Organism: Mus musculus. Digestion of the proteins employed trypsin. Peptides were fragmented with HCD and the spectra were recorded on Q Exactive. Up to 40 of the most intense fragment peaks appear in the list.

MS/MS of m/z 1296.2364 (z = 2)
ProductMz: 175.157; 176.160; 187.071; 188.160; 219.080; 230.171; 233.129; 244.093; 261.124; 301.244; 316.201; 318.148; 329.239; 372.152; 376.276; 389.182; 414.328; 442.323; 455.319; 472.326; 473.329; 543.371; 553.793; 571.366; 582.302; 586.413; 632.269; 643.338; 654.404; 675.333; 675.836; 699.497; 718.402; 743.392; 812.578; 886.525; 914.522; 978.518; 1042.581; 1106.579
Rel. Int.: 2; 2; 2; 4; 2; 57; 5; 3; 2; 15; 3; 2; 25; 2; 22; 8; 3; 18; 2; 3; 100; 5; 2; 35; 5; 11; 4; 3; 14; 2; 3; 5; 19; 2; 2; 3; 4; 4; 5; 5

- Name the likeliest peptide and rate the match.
  [TMT6plex]-VLEM[Oxidation]PYQGGELSMVILLPK[TMT6plex]
Match probability: 99%
Runners-up: none in contention

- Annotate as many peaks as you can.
  187.071 [int GE] | 219.080 [int SM] | 230.171 [cleaved tag] | 233.129 [int PY-CO] | 244.093 [int GGE] | 261.124 [int PY] | 301.244 [a1] | 318.148 [int SMV] | 329.239 [b1] | 372.152 [int QGGE] | 376.276 [y1] | 389.182 [int PYQ] | 414.328 [a2] | 442.323 [b2] | 455.319 [y2-H2O] | 473.329 [y2] | 543.371 [a3] | 571.366 [b3] | 586.413 [y3] | 632.269 [int PYQGGE] | 654.404 [b4-CH4SO] | 699.497 [y4] | 718.402 [b4] | 812.578 [y5] | 914.522 [b6-CH4SO] | 978.518 [b6] | 1042.581 [b7-CH4SO] | 1106.579 [b7]